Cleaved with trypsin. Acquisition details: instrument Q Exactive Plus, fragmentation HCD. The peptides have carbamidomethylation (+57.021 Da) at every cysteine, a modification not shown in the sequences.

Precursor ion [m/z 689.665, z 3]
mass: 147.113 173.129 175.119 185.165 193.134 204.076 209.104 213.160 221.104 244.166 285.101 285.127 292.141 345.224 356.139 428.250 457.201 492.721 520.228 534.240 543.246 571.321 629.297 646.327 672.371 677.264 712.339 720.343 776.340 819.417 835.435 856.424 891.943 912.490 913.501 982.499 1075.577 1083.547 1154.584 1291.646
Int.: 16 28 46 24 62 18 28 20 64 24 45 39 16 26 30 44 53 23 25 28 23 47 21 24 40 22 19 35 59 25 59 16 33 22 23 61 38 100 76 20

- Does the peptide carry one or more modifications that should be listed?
  Yes, report oxidation on M1.

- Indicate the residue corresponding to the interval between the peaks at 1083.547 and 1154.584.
  That is a gap of 71.037, so it matches alanine (A) (residue mass 71.037).

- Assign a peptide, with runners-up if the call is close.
  M(+15.99)HATGYVHATFYTPEGLR (99%)

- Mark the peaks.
  y1 (175.119), internal HA (209.104), b2-CH4SO (221.104), b2 (285.101), b3-CH4SO (292.141), y3 (345.224), b3 (356.139), b8++ (457.201), b9++ (492.721), b10-H2O++ (534.240), b10++ (543.246), y5 (571.321), y11++ (646.327), y6 (672.371), b6 (677.264), b7-CH4SO (712.339), b7 (776.340), y7 (835.435), y15++ (856.424), y16++ (891.943), y8 (982.499), y9 (1083.547), y10 (1154.584), y11 (1291.646)

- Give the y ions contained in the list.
  y1, y3, y5, y6, y7, y8, y9, y10, y11, y15 and y16.

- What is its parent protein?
  Diamine oxidase [copper-containing] (AOC1, P19801), residues 479 to 496.

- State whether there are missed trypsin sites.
  None.

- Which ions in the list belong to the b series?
  b2, b3, b6, b7, b8, b9 and b10.